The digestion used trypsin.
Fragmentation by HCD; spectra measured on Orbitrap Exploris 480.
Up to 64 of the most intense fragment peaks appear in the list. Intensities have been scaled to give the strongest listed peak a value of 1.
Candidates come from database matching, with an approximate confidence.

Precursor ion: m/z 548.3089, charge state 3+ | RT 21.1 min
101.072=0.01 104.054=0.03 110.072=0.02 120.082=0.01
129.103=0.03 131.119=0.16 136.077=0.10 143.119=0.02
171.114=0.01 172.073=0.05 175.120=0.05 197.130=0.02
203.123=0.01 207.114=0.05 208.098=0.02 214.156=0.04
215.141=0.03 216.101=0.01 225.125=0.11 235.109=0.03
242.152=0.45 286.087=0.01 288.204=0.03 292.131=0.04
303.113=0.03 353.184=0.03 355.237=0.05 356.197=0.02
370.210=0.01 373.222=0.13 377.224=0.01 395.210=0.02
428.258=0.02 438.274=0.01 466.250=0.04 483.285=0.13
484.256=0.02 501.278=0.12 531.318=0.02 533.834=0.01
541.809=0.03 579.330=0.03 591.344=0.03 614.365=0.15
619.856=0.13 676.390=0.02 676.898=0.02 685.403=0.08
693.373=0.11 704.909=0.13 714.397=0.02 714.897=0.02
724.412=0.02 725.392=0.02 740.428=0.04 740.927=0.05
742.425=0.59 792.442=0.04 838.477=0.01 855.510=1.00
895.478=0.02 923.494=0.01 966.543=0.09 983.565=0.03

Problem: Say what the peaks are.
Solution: 704.91: y14++, 619.86: y12++, 136.08: imm. Y, 207.11: a2, 740.93: y15++ isotope, 175.12: y1, 740.43: y15++, 292.13: b3, 235.11: b2, 541.81: y10++, 288.20: y2, 591.34: y11++, 895.48: y8-NH3, 724.41: y6-NH3

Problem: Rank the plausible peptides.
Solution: YAGLGVAVGNARPEIR
P(correct): 99%
Likely co-fragmented peptide: GNMVNLAGYR (2+), giving 172.07: b2, 303.11: b3, 579.33: y5, 693.37: y6, 792.44: y7